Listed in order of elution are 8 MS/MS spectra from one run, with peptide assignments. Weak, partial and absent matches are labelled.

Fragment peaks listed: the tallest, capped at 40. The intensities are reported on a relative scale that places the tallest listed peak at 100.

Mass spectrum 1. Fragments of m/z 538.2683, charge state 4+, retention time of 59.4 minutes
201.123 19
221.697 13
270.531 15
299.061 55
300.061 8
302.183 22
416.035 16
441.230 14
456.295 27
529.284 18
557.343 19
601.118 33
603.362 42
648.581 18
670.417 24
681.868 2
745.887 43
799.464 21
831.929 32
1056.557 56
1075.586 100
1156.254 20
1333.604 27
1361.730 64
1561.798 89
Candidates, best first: {"LDDGSTAESTRNN[Deamidated]GKPALFR": "70%", "LDDGSTAESTRN[Deamidated]NGKPALFR": "20%"}
Peak assignments, assuming the first: 201.123 a(2), 302.183 y(5)^2, 603.362 y(5), 745.887 y(13)^2, 831.929 y(15)^2, 1361.730 y(12), 1561.798 y(14)

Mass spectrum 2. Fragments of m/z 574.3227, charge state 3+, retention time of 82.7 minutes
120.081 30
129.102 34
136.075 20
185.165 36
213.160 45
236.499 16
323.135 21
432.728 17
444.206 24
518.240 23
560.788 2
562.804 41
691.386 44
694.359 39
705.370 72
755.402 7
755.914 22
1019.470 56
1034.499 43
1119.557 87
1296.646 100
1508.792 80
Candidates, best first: {"VLVIGN[Deamidated]GGREHALAWK": "90%"}
Peak assignments: 129.102 y(1)-H2O, 185.165 a(2), 213.160 b(2), 562.804 y(10)^2, 705.370 y(13)^2, 1296.646 y(12), 1508.792 y(14)

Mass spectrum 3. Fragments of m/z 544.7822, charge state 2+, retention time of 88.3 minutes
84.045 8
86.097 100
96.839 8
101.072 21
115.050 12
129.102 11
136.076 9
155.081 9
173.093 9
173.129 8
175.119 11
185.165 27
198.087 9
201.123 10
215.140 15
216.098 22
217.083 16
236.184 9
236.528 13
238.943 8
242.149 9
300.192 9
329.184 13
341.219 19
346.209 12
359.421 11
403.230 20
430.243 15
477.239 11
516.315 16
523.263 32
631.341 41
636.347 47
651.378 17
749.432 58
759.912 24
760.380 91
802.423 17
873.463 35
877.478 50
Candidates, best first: {"[Carbamyl]-ATLEDLGQAK": "85%"}
Peak assignments: 84.045 E-H2O immonium, 86.097 L/I immonium, 101.072 Q immonium, 115.050 b(1), 129.102 y(1)-H2O, 198.087 b(2)-H2O, 201.123 y(2)-NH3, 215.140 int(TL), 216.098 b(2), 329.184 b(3), 346.209 y(3), 403.230 y(4), 516.315 y(5), 631.341 y(6), 760.380 y(7), 873.463 y(8)

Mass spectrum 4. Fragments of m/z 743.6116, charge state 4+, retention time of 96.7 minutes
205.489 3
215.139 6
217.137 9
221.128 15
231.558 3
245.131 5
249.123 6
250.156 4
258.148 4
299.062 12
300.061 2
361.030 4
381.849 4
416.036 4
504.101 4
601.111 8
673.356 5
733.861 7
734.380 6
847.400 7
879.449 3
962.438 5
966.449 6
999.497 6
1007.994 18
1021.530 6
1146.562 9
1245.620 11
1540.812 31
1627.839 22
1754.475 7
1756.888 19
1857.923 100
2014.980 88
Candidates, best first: {"TFTASSSSC[Carbamidomethyl]AITESPVVVALDYHERDK selected as M+1": "90%"}
Peak assignments: 215.139 int(IT), 221.128 a(2), 249.123 b(2), 847.400 y(6), 962.438 y(7), 1021.530 y(18)^2, 1146.562 y(9), 1245.620 y(10), 1540.812 y(13), 1627.839 y(14), 1756.888 y(15), 1857.923 y(16)

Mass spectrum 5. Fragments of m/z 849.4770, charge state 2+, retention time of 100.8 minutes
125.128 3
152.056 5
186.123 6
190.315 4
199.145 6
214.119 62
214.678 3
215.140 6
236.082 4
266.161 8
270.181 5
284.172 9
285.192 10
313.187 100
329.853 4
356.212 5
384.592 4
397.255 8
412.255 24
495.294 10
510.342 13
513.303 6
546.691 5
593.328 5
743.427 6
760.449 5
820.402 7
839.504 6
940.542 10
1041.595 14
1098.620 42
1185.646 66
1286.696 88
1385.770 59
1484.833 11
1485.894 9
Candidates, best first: {"[Carbamyl]-AVVVTSGTTSEILLHK": "90%"}
Peak assignments: 186.123 a(2), 199.145 int(VV), 214.119 b(2), 266.161 y(2)-H2O, 284.172 y(2), 285.192 a(3), 313.187 b(3), 397.255 y(3), 412.255 b(4), 495.294 b(5)-H2O, 510.342 y(4), 513.303 b(5), 593.328 y(11)^2, 839.504 y(7), 940.542 y(8), 1041.595 y(9), 1098.620 y(10), 1185.646 y(11), 1286.696 y(12), 1385.770 y(13), 1484.833 y(14)

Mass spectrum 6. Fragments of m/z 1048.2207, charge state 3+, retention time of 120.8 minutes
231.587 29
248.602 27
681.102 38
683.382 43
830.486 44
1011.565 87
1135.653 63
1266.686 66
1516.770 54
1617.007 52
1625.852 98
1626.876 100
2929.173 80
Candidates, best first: {"VRADLQSQLPSGYTPVYMSQLTLLYAAR selected as M+1": "60%"}
Peak assignments: 683.382 b(6), 1011.565 b(9), 1135.653 y(10), 1266.686 y(11), 1516.770 b(14), 1625.852 y(14)

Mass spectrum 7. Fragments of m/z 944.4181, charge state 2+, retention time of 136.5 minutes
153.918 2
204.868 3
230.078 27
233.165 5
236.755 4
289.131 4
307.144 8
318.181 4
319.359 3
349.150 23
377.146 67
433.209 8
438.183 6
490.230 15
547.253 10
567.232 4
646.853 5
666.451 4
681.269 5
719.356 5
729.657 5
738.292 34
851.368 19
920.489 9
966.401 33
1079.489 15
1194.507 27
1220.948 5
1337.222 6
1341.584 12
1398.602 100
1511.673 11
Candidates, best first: {"[Carbamyl]-GEFIGFDIDLGNEMC[Carbamidomethyl]K": "90%"}
Peak assignments: 230.078 b(2), 289.131 y(2)-H2O, 307.144 y(2), 318.181 int(FIG), 349.150 a(3), 377.146 b(3), 433.209 int(IGFD), 438.183 y(3), 490.230 b(4), 547.253 b(5), 567.232 y(4), 681.269 y(5), 738.292 y(6), 851.368 y(7), 966.401 y(8), 1079.489 y(9), 1194.507 y(10), 1341.584 y(11), 1398.602 y(12), 1511.673 y(13)

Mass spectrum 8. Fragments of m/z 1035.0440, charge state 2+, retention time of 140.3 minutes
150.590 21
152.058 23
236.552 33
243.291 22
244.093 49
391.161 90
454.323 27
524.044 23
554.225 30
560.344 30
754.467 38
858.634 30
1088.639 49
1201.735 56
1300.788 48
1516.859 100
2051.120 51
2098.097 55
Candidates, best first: {"[Carbamyl]-AEFYSEVLTLVVDGKEVK": "35%"}
Peak assignments: 244.093 b(2), 391.161 b(3), 554.225 b(4), 560.344 y(5)

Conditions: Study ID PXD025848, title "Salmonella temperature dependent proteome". Sample from Salmonella enterica subsp. enterica serovar Typhimurium str. 14028S. Conditions of this sample: strain: 14028s (NCTC 12023); genotype: wild type; material: whole cell lysate; treatment: growth temperature 20 °C; medium: LB medium. Digestion enzyme: trypsin. Spectra from Q Exactive.